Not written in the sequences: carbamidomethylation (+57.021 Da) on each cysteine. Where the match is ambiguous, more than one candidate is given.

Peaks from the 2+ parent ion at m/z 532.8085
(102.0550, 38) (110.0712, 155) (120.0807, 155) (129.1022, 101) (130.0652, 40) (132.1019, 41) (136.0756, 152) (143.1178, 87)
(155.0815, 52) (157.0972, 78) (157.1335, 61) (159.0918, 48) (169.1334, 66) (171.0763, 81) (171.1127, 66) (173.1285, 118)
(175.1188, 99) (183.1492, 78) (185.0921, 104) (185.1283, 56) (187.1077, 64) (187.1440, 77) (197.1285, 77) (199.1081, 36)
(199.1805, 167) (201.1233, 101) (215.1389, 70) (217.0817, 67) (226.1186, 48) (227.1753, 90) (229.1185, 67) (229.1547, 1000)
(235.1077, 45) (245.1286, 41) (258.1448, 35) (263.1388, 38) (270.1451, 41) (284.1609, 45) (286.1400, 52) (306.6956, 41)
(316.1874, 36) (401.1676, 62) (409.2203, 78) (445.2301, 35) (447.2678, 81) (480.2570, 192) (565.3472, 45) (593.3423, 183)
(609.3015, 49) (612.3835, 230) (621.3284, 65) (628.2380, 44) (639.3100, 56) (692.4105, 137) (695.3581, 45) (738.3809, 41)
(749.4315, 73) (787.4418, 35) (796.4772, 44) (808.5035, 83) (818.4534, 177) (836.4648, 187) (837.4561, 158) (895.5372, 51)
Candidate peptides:
  ASLHALVGSPI	0.99
Elemental formula: C48H81N13O14; Neutral mass: 1063.602 Da; Order not fixed by the main ion series: A1-H4
Assigned peaks:
(102.0550, 38)(none) (110.0712, 155)(H immonium) (120.0807, 155)(none) (129.1022, 101)(none) (130.0652, 40)(none) (132.1019, 41)(y1) (136.0756, 152)(none) (143.1178, 87)(none)
(155.0815, 52)(none) (157.0972, 78)(none) (157.1335, 61)(none) (159.0918, 48)(none) (169.1334, 66)(none) (171.0763, 81)(none) (171.1127, 66)(none) (173.1285, 118)(none)
(175.1188, 99)(none) (183.1492, 78)(none) (185.0921, 104)(none) (185.1283, 56)(none) (187.1077, 64)(none) (187.1440, 77)(none) (197.1285, 77)(none) (199.1081, 36)(none)
(199.1805, 167)(none) (201.1233, 101)(none) (215.1389, 70)(none) (217.0817, 67)(none) (226.1186, 48)(none) (227.1753, 90)(none) (229.1185, 67)(none) (229.1547, 1000)(y2)
(235.1077, 45)(none) (245.1286, 41)(none) (258.1448, 35)(none) (263.1388, 38)(none) (270.1451, 41)(none) (284.1609, 45)(none) (286.1400, 52)(none) (306.6956, 41)(none)
(316.1874, 36)(y3) (401.1676, 62)(none) (409.2203, 78)(b4) (445.2301, 35)(none) (447.2678, 81)(none) (480.2570, 192)(b5) (565.3472, 45)(a6) (593.3423, 183)(b6)
(609.3015, 49)(none) (612.3835, 230)(none) (621.3284, 65)(none) (628.2380, 44)(none) (639.3100, 56)(none) (692.4105, 137)(b7) (695.3581, 45)(none) (738.3809, 41)(none)
(749.4315, 73)(b8) (787.4418, 35)(none) (796.4772, 44)(none) (808.5035, 83)(none) (818.4534, 177)(b9-H2O) (836.4648, 187)(b9) (837.4561, 158)(none) (895.5372, 51)(none)

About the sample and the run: The material is from Homo sapiens. Enzyme: trypsin. The spectra come from Orbitrap Fusion Lumos, and fragmentation was by HCD.